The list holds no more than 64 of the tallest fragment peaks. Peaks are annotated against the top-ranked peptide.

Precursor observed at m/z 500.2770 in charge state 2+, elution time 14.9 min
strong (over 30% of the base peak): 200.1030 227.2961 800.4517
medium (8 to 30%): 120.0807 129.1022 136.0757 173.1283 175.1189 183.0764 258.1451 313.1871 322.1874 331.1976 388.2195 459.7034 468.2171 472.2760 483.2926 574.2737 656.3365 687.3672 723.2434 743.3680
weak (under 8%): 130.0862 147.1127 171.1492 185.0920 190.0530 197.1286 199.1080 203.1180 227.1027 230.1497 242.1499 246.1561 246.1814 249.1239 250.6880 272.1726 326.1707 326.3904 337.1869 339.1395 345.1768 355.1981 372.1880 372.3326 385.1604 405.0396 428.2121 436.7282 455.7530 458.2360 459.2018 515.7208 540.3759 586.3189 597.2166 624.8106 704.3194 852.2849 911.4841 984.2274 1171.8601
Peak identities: y1-H2O+ = 129.10; y1-NH3+ = 130.09; y1+ = 147.11; b2-NH3+ = 183.08; b2+ = 200.10; y2+ = 246.18; b3+ = 313.19; PEV internal = 326.17; y8-H2O++ = 455.75; y4+ = 472.28; y5+ = 586.32; y6+ = 687.37; y7+ = 800.45; y8-NH3+ = 911.48
Best candidate: AQLTNPEVK (99%)
Molecular formula: C43H74N12O15; Monoisotopic mass: 998.5397 Da; Matched intensity: 32%; From protein: Plexin-A1 (PLXNA1, Q9UIW2); Protein positions: 1033-1041; Taxon: Homo sapiens; Precursor neutral mass: 998.539 Da; Residues the ladder does not order: A1-Q2, P6-E7

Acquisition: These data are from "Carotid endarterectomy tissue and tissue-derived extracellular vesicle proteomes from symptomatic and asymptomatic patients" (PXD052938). The sample was taken from Homo sapiens. The proteins underwent trypsin digestion. MS2 spectra: HCD, acquired on Orbitrap Exploris 480.